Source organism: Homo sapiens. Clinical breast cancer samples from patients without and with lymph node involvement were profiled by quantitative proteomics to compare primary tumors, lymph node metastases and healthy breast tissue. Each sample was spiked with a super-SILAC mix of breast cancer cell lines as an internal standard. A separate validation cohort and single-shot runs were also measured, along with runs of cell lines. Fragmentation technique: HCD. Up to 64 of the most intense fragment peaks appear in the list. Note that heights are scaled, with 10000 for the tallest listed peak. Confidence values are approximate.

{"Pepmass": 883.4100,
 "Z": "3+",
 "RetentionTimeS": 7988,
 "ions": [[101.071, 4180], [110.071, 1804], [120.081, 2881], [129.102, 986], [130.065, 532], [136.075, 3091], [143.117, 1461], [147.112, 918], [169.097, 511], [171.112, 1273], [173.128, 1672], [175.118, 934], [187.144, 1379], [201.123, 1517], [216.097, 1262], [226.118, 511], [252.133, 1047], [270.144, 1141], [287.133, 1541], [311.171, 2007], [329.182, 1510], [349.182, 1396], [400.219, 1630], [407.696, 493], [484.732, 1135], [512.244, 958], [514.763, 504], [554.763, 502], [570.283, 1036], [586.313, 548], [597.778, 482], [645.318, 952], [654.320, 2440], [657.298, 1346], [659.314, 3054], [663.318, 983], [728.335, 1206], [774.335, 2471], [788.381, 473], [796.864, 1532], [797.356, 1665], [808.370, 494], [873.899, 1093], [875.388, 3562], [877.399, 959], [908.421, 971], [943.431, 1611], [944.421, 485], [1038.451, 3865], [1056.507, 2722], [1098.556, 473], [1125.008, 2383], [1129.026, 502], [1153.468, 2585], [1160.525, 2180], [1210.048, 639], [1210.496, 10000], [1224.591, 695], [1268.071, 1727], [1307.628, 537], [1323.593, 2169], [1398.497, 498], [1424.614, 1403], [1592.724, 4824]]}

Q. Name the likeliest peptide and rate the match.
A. ISQASATM[Oxidation]HLPATIGDYTDFYSSR
Assignment confidence: near certain, 99%

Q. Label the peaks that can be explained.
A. {"y1": 175.118, "y3": 349.182, "y4": 512.244, "y5": 659.314, "y6": 774.335, "y7": 875.388, "y8": 1038.451, "y9": 1153.468, "y10": 1210.496, "y11": 1323.593, "y12": 1424.614, "y14": 1592.724, "y14(2+)": 796.864, "y20(2+)": 1125.008, "y21(2+)": 1160.525, "y23(2+)": 1268.071, "b2": 201.123, "b3": 329.182, "b4": 400.219, "b9": 943.431, "b10": 1056.507, "b12": 1224.591, "b13(2+)": 663.318, "b3-H2O": 311.171, "b13-H2O": 1307.628, "b13-H2O(2+)": 654.320, "a2": 173.128, "prec-H2O(3+)": 877.399, "int. IG-CO": 143.117, "int. PA": 169.097, "int. IG": 171.112, "int. SQ": 216.097, "int. PAT-H2O": 252.133, "int. PAT": 270.144, "int. SQA": 287.133, "imm Q": 101.071, "imm H": 110.071, "imm F": 120.081, "imm Y": 136.075}